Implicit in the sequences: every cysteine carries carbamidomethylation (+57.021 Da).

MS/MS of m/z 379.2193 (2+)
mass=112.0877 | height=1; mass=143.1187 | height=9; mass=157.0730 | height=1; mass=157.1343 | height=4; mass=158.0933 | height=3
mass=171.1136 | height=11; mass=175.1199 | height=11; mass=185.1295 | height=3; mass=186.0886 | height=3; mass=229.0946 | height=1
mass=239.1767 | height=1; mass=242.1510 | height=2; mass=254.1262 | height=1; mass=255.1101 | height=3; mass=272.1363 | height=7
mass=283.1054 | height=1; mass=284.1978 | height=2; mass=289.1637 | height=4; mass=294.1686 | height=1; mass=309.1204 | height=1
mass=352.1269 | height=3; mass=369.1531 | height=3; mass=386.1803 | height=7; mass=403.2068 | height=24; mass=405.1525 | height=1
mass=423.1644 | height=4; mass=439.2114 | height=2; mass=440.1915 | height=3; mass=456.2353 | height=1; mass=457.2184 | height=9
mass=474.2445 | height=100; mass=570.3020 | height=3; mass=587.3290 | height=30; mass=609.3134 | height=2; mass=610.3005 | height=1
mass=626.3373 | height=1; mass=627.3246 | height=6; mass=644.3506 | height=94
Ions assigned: 175.1199 [y1 +R] | 289.1637 [y2 +N] | 403.2068 [y3 +N] | 474.2445 [y4 +A] | 587.3290 [y5 +I] | 294.1686 [y5++] | 644.3506 [y6 +G] | 171.1136 [b2 +LG] | 284.1978 [b3 +I] | 158.0933 [y1-NH3] | 272.1363 [y2-NH3] | 386.1803 [y3-NH3] | 456.2353 [y4-H2O] | 457.2184 [y4-NH3] | 570.3020 [y5-NH3] | 627.3246 [y6-NH3] | 143.1187 [a2] | 157.1343 [int(IA-CO)] | 185.1295 [int(IA)] | 186.0886 [int(AN)] | 229.0946 [int(NN)] | 242.1510 [int(GIA)] | 112.0877 [immonium R-NH3]
Candidates, best first:
- LGIANNR 99%
PTMs: none; Monoisotopic mass: 756.4242 Da; Organism: Homo sapiens; Neutral mass: 756.424 Da; Stretches of unproven order: none

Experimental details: The sample derives from Homo sapiens. The method of fragmentation was HCD.